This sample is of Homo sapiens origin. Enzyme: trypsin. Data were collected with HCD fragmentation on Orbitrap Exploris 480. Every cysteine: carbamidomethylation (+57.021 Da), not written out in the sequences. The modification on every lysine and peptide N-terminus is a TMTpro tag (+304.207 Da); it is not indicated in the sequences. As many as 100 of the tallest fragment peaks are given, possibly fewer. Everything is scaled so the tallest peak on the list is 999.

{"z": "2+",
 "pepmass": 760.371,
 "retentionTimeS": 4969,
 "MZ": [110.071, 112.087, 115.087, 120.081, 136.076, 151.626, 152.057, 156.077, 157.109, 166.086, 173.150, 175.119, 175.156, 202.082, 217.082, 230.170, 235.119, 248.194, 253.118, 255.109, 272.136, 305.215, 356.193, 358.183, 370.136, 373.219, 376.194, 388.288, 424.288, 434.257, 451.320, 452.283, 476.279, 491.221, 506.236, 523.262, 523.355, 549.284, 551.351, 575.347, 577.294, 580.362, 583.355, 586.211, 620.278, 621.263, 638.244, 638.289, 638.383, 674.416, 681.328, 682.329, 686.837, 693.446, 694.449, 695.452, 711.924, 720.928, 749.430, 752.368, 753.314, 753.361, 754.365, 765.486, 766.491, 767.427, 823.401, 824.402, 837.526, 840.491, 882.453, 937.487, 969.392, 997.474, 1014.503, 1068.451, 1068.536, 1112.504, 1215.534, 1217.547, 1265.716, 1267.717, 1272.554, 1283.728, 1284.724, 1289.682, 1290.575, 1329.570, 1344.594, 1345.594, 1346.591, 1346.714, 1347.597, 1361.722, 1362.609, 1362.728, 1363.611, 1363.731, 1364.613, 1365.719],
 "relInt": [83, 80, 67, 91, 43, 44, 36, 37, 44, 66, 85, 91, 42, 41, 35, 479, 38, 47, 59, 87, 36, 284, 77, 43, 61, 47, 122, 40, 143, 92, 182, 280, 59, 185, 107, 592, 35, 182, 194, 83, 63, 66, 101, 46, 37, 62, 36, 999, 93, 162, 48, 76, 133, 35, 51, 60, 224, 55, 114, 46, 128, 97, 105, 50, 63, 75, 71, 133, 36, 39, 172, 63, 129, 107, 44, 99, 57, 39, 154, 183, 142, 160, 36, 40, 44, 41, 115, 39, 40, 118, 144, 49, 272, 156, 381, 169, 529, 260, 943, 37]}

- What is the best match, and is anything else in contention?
  FVSEDDRNSF
Confidence: confident, 99%
Close rivals: none found

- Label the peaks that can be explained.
  638.289 y5 | 523.262 y4 | 305.215 whole tag | 452.283 b1 | 551.351 b2 | 882.453 b5 | 424.288 a1 | 969.392 y8 | 753.314 y6 | 506.236 y4-NH3 | 997.474 b6 | 1068.451 y9 | 638.383 b3 | 120.081 immonium F | 112.087 immonium R-NH3 | 767.427 b4 | 166.086 y1 | 577.294 b7^2 | 621.263 y5-NH3 | 253.118 y2 | 358.183 RNS internal | 620.278 y5-H2O | 523.355 a2

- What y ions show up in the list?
  y1, y2, y4, y5, y6, y8 and y9.

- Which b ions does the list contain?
  b1, b2, b3, b4, b5, b6 and b7.

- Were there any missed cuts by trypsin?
  Missed cleavage count: 1; located after R7.